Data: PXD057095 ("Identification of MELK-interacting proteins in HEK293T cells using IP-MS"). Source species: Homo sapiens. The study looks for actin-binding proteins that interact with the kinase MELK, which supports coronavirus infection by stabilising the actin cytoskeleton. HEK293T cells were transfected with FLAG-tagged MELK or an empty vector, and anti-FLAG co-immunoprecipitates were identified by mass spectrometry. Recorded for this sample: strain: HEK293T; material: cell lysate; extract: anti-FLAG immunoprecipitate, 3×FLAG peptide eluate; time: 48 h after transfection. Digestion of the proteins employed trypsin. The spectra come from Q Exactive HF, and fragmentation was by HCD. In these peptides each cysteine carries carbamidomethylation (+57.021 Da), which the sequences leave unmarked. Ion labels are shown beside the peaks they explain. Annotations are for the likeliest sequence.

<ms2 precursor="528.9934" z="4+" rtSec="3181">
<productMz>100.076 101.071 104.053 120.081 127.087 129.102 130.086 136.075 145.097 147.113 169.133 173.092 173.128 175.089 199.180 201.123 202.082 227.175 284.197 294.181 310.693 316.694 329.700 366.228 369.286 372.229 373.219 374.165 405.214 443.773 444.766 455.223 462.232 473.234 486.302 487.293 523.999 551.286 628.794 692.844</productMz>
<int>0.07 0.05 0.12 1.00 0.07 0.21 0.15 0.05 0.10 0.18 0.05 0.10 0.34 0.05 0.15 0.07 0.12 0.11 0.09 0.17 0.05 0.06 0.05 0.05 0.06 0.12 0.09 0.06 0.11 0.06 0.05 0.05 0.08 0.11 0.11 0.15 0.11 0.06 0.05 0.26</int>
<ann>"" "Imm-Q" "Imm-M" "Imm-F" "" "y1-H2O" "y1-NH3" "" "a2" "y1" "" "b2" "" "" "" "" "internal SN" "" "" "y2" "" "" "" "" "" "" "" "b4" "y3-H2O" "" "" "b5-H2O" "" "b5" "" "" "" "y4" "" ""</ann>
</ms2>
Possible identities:
#1 ATSNVFAMFDQSQIQEFK and a sodium ion in place of a proton (+21.982 Da), position not fixed by the fragments	0.40